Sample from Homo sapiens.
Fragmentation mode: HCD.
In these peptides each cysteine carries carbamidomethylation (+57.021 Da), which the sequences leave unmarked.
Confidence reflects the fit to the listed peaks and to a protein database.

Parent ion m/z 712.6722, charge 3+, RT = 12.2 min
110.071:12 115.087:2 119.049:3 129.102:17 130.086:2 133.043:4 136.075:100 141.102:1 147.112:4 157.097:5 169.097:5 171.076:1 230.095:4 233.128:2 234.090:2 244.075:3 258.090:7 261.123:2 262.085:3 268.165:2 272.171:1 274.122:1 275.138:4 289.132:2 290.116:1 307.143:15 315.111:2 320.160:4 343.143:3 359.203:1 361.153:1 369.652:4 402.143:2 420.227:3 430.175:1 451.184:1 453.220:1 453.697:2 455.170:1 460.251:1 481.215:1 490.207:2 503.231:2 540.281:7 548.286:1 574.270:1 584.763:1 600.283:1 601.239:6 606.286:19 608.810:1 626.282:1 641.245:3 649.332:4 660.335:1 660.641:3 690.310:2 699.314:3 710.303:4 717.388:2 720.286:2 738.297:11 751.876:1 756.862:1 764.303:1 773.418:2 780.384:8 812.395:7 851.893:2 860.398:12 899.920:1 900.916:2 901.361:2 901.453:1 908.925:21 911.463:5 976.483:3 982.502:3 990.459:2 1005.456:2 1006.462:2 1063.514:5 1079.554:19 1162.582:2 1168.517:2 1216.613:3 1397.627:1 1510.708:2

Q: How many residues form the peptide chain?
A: Peptide length = 19 residues.

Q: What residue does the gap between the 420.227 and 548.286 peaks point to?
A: Gap 128.059: glutamine (Q), residue mass 128.059.

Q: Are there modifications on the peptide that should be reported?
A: No, nothing to report.

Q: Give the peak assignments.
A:
136.075,imm(Y)
908.925,y_16^2
1079.554,y_9
606.286,y_16^3
129.102,a_2
307.143,y_2
110.071,imm(H)
860.398,y_15^2
780.384,y_14^2
540.281,y_9^2
258.090,int. PC
812.395,y_6
601.239,int. PCGSAQ
157.097,b_2
911.463,y_7
169.097,int. PA
133.043,imm(C(cam))
320.160,b_3
147.112,y_1
649.332,y_5
230.095,int. PC-28
660.641,y_17^3
420.227,y_3
1216.613,y_10
982.502,y_8
315.111,int. PCG
503.231,int. TQIC
233.128,int. YP-28
268.165,int. PAV
402.143,int. PCGS
851.893,y_15-17^2
261.123,int. YP
289.132,y_2-18
990.459,y_17^2
130.086,y_1-17
141.102,int. PA-28
899.920,y_16-18^2
660.335,int. PAVYTQ
548.286,y_4
751.876,y_13^2
274.122,int. IC
290.116,y_2-17
608.810,y_10^2

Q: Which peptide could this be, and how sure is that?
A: GVYPCGSAQHPAVYTQICK
Match confidence: very strong